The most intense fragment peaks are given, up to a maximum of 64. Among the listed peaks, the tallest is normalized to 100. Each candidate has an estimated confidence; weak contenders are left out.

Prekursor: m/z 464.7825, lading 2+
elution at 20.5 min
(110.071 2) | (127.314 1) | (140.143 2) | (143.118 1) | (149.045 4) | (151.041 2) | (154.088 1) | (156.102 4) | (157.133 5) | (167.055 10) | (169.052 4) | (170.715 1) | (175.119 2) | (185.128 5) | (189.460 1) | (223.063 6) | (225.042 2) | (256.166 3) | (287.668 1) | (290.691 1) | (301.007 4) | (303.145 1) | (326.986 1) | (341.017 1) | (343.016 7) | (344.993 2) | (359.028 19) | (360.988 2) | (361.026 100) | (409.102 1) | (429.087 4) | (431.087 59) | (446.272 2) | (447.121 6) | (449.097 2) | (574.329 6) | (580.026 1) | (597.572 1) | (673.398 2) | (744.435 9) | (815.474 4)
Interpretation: LAAVQK[Lactyl]AR
Certainty: 0.40
Peak annotations: {"a2": 157.133, "y1": 175.119, "b2": 185.128, "b3": 256.166, "y4++": 287.668, "y3": 446.272, "y4": 574.329, "y5": 673.398, "y6": 744.435, "y7": 815.474}

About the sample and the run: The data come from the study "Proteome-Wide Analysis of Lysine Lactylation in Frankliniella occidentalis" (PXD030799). The biological source of the sample is Frankliniella sp. BIOUG14947-G11. Sample details: material: whole insect; extract: anti-lactyllysine immunoaffinity enrichment. Digest: trypsin. MS instrument: Q Exactive HF | fragmentation: HCD.